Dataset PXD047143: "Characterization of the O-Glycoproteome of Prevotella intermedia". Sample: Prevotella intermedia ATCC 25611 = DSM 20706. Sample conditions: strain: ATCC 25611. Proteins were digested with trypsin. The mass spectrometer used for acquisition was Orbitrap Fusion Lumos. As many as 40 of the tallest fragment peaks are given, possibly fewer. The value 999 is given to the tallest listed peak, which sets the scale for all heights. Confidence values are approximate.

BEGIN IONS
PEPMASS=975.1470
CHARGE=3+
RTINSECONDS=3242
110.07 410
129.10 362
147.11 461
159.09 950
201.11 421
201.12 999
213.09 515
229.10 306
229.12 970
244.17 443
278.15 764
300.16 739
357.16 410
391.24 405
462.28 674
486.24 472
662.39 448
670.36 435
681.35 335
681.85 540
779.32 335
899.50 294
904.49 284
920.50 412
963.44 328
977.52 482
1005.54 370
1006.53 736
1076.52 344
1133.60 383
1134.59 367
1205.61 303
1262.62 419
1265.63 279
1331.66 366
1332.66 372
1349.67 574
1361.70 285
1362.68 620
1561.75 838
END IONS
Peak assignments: 201.12 [a2]; 229.12 [b2]; 159.09 [W immonium]; 1561.75 [b15]; 278.15 [y2]; 300.16 [b3]; 462.28 [y4]; 1349.67 [b13]; 681.85 [y12++ 13C]; 213.09 [int. PD]; 977.52 [b9]; 486.24 [b4]; 147.11 [y1]; 662.39 [y6]; 670.36 [b6]; 201.11 [int. PM-CO]; 920.50 [b8]; 110.07 [H immonium]; 357.16 [int. PMQ]; 391.24 [y3]; 1133.60 [y10]; 1332.66 [b13-H2O 13C]; 1005.54 [y9]; 1331.66 [b13-H2O]; 129.10 [y1-H2O]; 681.35 [y12++]; 229.10 [int. PM]; 1205.61 [b11]; 1361.70 [y12]; 904.49 [y8]
Proposed peptide: DLAWIALHGPMGSPDPMQTNQSIAIMK selected as M+1
Chance of being right: 75%
Competing matches: DLAWIALHGPMGSPDPMQ[Deamidated]TNQSIAIMK [15%]